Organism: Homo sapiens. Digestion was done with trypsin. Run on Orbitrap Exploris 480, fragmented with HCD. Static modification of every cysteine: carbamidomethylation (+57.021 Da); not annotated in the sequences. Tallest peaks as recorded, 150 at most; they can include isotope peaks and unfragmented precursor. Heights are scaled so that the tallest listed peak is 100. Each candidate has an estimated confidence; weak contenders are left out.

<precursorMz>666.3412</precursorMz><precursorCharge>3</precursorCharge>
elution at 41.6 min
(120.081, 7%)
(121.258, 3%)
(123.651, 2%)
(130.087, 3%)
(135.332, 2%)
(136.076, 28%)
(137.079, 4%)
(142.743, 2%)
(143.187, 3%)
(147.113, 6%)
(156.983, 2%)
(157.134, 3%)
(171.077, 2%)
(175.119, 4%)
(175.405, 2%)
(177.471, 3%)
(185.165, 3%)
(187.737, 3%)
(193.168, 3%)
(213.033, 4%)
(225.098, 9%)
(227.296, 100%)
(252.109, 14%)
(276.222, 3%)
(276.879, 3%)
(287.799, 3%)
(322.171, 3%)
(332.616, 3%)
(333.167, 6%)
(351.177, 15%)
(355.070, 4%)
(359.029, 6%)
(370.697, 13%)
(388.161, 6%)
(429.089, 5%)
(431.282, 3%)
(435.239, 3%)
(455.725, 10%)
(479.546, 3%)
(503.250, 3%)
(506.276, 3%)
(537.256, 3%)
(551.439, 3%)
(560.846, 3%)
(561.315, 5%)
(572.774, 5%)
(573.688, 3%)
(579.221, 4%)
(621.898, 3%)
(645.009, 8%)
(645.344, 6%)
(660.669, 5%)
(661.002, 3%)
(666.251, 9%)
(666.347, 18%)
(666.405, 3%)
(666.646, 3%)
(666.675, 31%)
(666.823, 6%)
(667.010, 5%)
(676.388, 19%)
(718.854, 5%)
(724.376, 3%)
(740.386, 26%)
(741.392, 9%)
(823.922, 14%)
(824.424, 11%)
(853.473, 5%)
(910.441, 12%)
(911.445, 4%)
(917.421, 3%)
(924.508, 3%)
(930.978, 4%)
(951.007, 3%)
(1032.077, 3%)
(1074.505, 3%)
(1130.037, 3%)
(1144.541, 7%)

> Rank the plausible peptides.
#1 HNVPIYEGYALPHAIM(ox)R - near certain

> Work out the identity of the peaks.
m/z 136.08: imm. Y
m/z 137.08: imm. Y iso1
m/z 175.12: y1
m/z 252.11: b2
m/z 322.17: y5++
m/z 333.17: b3-H2O
m/z 351.18: b3
m/z 370.70: y6++
m/z 435.24: y3
m/z 455.73: b8++
m/z 503.25: internal-PIYE
m/z 506.28: y4
m/z 537.26: b9++
m/z 561.32: b5
m/z 572.77: b10++
m/z 645.01: precursor-CH4SO+++
m/z 645.34: precursor-CH4SO+++ iso1
m/z 660.67: precursor-NH3+++
m/z 661.00: precursor-NH3+++ iso1
m/z 676.39: y6-CH4SO
m/z 718.85: y12++
m/z 724.38: b6
m/z 740.39: y6
m/z 741.39: y6 iso1
m/z 823.92: y14++
m/z 824.42: y14++ iso1
m/z 853.47: y7
m/z 910.44: b8
m/z 911.45: b8 iso1
m/z 924.51: y8
m/z 1144.54: b10

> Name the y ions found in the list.
y1, y3, y4, y5, y6, y7, y8, y12 and y14.

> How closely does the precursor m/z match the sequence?
The theoretical value, m/z 666.3402, yields a relative error of +1.4 ppm.

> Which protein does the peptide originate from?
Actin, alpha skeletal muscle (ACTA1, P68133), residues 163 to 179 (not unique: other genes encoding it, 3).